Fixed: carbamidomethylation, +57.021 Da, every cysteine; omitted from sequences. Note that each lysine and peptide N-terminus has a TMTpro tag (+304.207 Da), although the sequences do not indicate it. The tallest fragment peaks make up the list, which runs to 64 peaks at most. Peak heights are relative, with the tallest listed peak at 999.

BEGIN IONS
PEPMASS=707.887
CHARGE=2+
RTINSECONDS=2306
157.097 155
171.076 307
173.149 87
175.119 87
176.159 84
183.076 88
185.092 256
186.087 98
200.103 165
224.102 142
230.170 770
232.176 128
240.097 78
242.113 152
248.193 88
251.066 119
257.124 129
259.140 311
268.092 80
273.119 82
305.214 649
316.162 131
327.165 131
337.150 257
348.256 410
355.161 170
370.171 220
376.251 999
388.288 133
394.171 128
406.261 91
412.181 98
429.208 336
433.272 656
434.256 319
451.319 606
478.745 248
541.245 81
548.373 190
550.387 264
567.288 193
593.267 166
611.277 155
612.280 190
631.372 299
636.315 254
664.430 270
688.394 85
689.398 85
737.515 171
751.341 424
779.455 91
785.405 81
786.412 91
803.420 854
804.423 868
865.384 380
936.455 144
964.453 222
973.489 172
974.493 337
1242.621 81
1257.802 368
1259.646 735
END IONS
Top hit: ESDN[Deamidated]NVK
Match probability: 98%
PTMs: deamidation on N4 | Share of listed intensity explained: 23% | Bonds covered: 5 of 6 | Observed mass: 1413.759 Da
Explained peaks:
- 305.214: cleaved tag
- 406.261: a1
- 434.256: b1
- 451.319: y1
- 550.387: y2
- 636.315: b3
- 664.430: y3
- 751.341: b4
- 779.455: y4
- 865.384: b5
- 936.455: a6
- 964.453: b6

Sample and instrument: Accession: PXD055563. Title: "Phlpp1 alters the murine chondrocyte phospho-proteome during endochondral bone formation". The sample was taken from Mus musculus. Recorded for this sample: material: chondrocytes; extract: total protein (unenriched); fraction: 02. Digest: trypsin. The mass spectrometer was Orbitrap Fusion Lumos.